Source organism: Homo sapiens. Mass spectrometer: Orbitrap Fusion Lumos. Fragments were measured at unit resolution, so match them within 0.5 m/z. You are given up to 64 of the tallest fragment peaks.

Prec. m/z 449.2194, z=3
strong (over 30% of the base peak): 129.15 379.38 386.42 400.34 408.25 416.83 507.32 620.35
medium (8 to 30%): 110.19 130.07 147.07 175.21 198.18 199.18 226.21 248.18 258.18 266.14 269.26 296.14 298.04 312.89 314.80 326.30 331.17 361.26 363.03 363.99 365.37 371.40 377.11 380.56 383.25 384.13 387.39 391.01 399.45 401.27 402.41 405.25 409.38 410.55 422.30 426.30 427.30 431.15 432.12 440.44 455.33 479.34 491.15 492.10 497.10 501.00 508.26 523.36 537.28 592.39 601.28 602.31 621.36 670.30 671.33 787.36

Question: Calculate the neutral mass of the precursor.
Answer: Taking the proton mass 1.00728 off the m/z and then multiplying by 3 gives 1344.636 Da.

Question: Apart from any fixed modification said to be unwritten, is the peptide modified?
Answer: Yes, the peptide has carbamidomethylation on C8 and phosphorylation on T9.

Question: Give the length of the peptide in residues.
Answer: 11 residues in total.

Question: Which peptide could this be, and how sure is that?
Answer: RPPGVLHC(cam)T(ph)TK
Est. probability: 0.90
Alternative assignments: RPPGVLHC(cam)TT(ph)K (0.10)
The site of the modification is ambiguous.

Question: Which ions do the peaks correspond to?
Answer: 416.83 = parent-98(3+) | 129.15 = a1 | 507.32 = b5 | 620.35 = b6 | 379.38 = b7(2+) | 408.25 = b4 | 147.07 = y1 | 226.21 = a2 | 501.00 = b9-98(2+) | 110.19 = immonium H | 508.26 = b5+i | 621.36 = b6+i | 248.18 = y2 | 331.17 = y3-98 | 409.38 = b4+i | 491.15 = y4-98

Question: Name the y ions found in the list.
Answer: y1 and y2.

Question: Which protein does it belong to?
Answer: 2',3'-cyclic-nucleotide 3'-phosphodiesterase (CNP, P09543), residues 245 to 255.

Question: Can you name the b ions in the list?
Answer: b4, b5, b6 and b7.